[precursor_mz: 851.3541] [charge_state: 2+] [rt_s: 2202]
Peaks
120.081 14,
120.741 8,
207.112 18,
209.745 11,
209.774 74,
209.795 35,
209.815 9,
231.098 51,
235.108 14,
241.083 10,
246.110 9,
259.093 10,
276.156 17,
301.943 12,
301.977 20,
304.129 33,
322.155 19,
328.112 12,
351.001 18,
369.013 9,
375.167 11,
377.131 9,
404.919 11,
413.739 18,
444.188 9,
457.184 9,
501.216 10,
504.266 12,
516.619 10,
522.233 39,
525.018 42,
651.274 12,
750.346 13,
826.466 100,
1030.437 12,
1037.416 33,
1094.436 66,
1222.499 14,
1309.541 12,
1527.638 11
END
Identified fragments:
  322.155 y2 +M(ox)R
  522.233 y4 +AE
  651.274 y5 +E
  750.346 y6 +V
  1037.416 y9 +GDD
  1094.436 y10 +G
  1222.499 y11 +Q
  1309.541 y12 +S
  235.108 b2 +FS
  1030.437 y10-CH4SO
  304.129 b3-H2O
  375.167 b4-H2O
  207.112 a2
  246.110 int. SSA
  120.081 imm F
Matches:
1) FSSASQGGDDVEAEM(ox)R | secure
PTMs: oxidation on M15; Chemical formula: C67H104N20O30S; Precursor error: -0.7 ppm; Matched intensity: 37%; Backbone bonds with an ion: 9 of 15; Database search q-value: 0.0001; Precursor neutral mass: 1700.694 Da

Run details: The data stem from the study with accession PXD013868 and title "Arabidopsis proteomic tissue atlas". Source organism: Arabidopsis thaliana. Sample details: strain: Columbia-0; genotype: wild type. Protein digestion was performed with trypsin. Data were collected with HCD fragmentation on Q Exactive HF.